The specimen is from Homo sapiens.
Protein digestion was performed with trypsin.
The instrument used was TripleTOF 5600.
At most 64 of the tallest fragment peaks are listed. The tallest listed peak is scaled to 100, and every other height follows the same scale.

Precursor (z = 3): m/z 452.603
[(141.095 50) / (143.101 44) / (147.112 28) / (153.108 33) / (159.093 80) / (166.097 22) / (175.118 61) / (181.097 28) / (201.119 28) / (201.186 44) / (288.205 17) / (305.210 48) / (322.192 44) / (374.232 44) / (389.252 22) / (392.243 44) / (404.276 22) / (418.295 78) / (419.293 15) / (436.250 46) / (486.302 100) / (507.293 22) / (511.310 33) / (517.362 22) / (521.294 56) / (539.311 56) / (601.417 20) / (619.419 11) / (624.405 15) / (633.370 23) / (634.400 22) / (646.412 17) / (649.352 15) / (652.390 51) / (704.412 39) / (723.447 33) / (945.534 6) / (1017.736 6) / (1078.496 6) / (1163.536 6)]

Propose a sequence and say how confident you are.
[iTRAQ8plex]-SFLAFPTLR
ID confidence: 99%
Next best: none

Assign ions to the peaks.
486.302 [y4], 175.118 [y1], 521.294 [b2-H2O], 539.311 [b2], 652.390 [b3], 305.210 [whole tag], 322.192 [y8^3], 392.243 [b1], 704.412 [y6], 511.310 [a2], 723.447 [b4], 633.370 [y5], 389.252 [y3], 288.205 [y2], 624.405 [a3]